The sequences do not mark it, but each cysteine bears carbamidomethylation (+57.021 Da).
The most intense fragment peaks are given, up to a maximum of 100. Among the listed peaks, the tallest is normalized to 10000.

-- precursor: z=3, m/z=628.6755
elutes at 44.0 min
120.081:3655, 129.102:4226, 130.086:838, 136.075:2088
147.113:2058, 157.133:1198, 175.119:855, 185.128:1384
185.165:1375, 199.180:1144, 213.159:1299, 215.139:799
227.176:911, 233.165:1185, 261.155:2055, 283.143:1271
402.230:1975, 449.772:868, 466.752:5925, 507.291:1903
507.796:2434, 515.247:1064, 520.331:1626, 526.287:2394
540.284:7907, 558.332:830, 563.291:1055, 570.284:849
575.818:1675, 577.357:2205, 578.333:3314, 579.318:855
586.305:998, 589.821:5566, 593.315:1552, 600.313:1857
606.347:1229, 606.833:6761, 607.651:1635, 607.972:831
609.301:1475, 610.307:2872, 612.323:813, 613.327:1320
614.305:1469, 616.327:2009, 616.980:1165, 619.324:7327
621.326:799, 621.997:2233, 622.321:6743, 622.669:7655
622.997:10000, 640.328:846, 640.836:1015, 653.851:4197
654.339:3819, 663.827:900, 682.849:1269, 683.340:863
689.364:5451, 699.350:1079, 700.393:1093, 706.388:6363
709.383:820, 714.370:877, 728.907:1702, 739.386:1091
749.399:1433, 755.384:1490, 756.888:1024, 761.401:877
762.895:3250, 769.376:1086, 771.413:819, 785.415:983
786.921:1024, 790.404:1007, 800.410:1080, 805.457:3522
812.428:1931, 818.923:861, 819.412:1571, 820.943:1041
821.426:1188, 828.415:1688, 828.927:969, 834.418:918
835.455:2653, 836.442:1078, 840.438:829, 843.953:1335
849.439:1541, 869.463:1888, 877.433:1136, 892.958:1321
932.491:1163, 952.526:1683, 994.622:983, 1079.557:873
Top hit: LRHIGPEEFVQAFVNK
Conf.: near certain, 99%
Alternatives: none found
Cleavages seen: 12 of 15 | Order not shown by the fragments: L1-H3, P6-E7
Labelled peaks: 147.113 y1, 261.155 y2, 507.291 y4, 578.333 y5, 706.388 y6, 805.457 y7, 952.526 y8, 654.339 y11(2+), 682.849 y12(2+), 739.386 y13(2+), 520.331 b4, 577.357 b5, 402.230 b7(2+), 932.491 b8, 466.752 b8(2+), 1079.557 b9, 540.284 b9(2+), 589.821 b10(2+), 653.851 b11(2+), 689.364 b12(2+), 762.895 b13(2+), 812.428 b14(2+), 869.463 b15(2+), 129.102 y1-18, 130.086 y1-17, 622.669 precursor-18(3+), 622.997 precursor-17(3+), 120.081 imm F

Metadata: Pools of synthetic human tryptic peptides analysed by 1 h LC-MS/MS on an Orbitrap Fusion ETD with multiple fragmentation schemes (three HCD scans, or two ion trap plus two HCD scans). Experimental condition: run type: standard. The technique used to fragment the peptides was HCD. Sample: chemically synthesised peptides.